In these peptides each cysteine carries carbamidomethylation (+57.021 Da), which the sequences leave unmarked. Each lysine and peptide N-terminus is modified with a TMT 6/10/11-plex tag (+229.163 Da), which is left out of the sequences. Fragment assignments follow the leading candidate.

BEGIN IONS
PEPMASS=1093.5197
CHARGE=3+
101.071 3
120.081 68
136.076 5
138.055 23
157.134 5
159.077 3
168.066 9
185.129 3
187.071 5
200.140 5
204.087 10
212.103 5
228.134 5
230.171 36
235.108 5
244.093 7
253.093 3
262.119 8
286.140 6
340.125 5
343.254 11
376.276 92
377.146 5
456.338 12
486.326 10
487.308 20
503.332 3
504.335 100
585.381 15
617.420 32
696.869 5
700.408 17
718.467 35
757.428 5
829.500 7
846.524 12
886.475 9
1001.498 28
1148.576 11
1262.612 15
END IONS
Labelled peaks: y1 = 376.28 | y2 = 504.34 | y3 = 617.42 | y4 = 718.47 | y5 = 846.52 | b1 = 343.25 | b2 = 456.34 | b3 = 585.38 | b4 = 700.41 | b5 = 757.43 | b6 = 886.48 | b7 = 1001.50 | b8 = 1148.58 | b9 = 1262.61 | y2-H2O = 486.33 | y2-NH3 = 487.31 | y5-NH3 = 829.50 | int. AL-CO = 157.13 | int. GE-CO = 159.08 | int. AL = 185.13 | int. GE = 187.07 | int. NL-CO = 200.14 | int. NL = 228.13 | int. GDA = 244.09 | int. FN = 262.12 | int. LGD = 286.14 | int. DFN = 377.15 | Imm-Q = 101.07 | Imm-F = 120.08 | whole tag = 230.17
Top hit: LLEDGEDFNLGDALDS[Phospho]SNSMQTIQK, probability 0.35; LLEDGEDFNLGDALDSS[Phospho]NSMQTIQK, probability 0.30; LLEDGEDFNLGDALDSSNS[Phospho]MQTIQK, probability 0.30
Positional isomers that this scan does not fully resolve.
Protein: Keratin, type I cytoskeletal 18 (KRT18, P05783); Protein positions: 383-407

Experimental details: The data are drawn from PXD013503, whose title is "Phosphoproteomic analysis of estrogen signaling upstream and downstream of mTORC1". The origin of the sample is Homo sapiens. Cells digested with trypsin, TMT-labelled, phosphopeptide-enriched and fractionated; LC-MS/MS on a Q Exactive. Sample conditions: strain: MCF-7; material: cells; mixed conditions: estrogen; estrogen plus rapamycin. Instrument of acquisition: Q Exactive.